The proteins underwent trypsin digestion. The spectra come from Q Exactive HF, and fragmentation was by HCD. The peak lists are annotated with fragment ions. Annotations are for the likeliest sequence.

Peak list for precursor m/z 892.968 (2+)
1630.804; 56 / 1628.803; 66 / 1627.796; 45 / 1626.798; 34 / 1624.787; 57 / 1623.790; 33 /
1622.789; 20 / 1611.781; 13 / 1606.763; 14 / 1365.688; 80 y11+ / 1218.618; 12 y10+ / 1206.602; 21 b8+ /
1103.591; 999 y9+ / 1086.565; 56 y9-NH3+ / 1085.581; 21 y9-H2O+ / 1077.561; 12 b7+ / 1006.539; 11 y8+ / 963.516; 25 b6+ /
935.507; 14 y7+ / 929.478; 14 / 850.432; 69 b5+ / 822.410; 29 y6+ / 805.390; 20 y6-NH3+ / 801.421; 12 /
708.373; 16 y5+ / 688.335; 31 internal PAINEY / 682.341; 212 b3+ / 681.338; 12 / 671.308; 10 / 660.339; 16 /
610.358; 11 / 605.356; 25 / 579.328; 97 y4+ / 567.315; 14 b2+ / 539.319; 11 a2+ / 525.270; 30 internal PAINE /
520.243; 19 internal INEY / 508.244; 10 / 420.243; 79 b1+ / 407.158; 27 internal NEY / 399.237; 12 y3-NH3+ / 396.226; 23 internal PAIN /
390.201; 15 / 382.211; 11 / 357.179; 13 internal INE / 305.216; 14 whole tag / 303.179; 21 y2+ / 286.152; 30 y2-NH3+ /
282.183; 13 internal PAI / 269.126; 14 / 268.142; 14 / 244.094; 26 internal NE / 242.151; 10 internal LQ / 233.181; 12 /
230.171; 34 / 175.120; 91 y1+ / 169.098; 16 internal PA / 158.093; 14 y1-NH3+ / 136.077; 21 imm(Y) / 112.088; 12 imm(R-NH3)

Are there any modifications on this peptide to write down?
Yes, record a TMTpro tag on the N-terminus.

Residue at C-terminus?
Arginine, i.e. R.

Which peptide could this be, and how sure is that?
(tmtpro)-DFDPAINEYLQR, firm, 99%

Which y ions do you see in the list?
y1, y2, y4, y5, y6, y7, y8, y9, y10 and y11.

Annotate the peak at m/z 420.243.
Identity of m/z 420.243: b1+ - the first residue (D), charge 1+.

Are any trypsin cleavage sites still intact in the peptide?
Count: 0.

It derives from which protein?
Fructose-1,6-bisphosphatase 1 (Fbp1, Q9QXD6), residues 219 to 230; it is shared, with other genes numbering 1.